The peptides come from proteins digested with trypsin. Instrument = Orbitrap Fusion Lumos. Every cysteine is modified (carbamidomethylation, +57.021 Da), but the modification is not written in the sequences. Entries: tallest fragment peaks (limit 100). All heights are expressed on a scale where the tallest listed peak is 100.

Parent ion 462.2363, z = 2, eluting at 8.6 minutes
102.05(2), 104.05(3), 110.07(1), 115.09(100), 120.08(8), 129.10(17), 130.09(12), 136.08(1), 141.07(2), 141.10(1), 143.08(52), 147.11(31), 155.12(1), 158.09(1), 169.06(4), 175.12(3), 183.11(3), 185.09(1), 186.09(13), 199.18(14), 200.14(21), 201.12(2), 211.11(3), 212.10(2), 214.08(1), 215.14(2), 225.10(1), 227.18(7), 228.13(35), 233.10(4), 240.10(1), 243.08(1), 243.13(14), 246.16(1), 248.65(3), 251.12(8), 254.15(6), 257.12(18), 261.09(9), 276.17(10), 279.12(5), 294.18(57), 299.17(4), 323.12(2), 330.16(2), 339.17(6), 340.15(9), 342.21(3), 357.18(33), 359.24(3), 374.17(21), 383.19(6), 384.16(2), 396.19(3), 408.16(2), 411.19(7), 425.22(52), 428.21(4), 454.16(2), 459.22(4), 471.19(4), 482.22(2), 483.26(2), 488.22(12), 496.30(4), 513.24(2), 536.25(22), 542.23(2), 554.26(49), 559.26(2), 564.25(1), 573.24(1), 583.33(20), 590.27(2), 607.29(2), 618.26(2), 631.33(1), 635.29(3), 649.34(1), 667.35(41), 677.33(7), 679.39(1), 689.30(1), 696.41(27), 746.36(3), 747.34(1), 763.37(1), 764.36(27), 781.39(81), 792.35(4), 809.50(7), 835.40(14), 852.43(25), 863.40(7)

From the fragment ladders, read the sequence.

The 2+ precursor at m/z 462.2363 corresponds to a neutral mass of 922.458 Da.

y series, read from the C-terminus, beginning at water plus a proton (19.018):
y1 147.11: +128.09 = K
y2 294.18: +147.07 = F
y3 425.22: +131.04 = M
y4 554.26: +129.04 = E
y5 667.35: +113.09 = L/I
y6 781.39: +114.04 = N
y7 852.43: +71.04 = A
Last y -> MH+ (whole peptide): 71.04 = A

b series, N-terminal residue first, counted from a proton (1.007):
b2 143.08: +142.07 = possibly A + A
b3 257.12: +114.04 = N

The matched sequence, AANLEMFK, has a theoretical mass of 922.458 Da. Telling L from I takes more than these masses.

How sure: high
Peaks accounted for: 102.05: imm(E), 104.05: imm(M), 115.09: a2, 120.08: imm(F), 129.10: y1-18, 130.09: y1-17, 143.08: b2, 147.11: y1, 158.09: int AN-28, 186.09: int AN, 200.14: int NL-28, 215.14: int LE-28, 228.13: int NL, 233.10: int EM-28, 240.10: b3-17, 243.08: int EM-18, 243.13: int LE, 251.12: int MF-28, 257.12: b3, 261.09: int EM, 276.17: y2-18, 279.12: int MF, 294.18: y2, 299.17: int ANL, 339.17: int NLE-18, 357.18: int NLE, 374.17: int LEM, 408.16: int EMF, 425.22: y3, 428.21: int ANLE, 482.22: b5-17, 488.22: int NLEM, 536.25: y4-18, 554.26: y4, 649.34: y5-18, 667.35: y5, 763.37: y6-18, 764.36: y6-17, 781.39: y6, 835.40: y7-17, 852.43: y7